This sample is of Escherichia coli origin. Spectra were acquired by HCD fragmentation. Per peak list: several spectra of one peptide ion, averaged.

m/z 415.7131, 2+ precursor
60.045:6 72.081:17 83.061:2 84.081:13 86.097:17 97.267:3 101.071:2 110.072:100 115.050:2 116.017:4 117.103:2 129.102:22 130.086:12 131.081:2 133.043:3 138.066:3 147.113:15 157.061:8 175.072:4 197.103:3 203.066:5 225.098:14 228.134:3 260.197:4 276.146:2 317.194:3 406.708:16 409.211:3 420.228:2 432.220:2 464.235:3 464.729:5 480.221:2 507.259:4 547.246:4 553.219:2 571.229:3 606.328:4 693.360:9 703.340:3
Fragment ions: immonium H 110.072, y1-H2O 129.102, immonium L/I 86.097, immonium V 72.081, p-H2O++ 406.708, y1 147.113, b2 225.098, immonium K-NH3 84.081, y1-NH3 130.086, y6 693.360, immonium S 60.045, y5 606.328, y2 260.197, y4 507.259, b5 571.229, immonium C(cam) 133.043, a2 197.103, y3 420.228, b5-H2O 553.219
Likeliest peptide: HSVSC[Carbamidomethyl]LK
Posterior probability: 99%
Also possible: none
Modifications: carbamidomethylation on C5; Calculated mass: 829.4116 Da; Intensity explained: 80%; Organism: Escherichia coli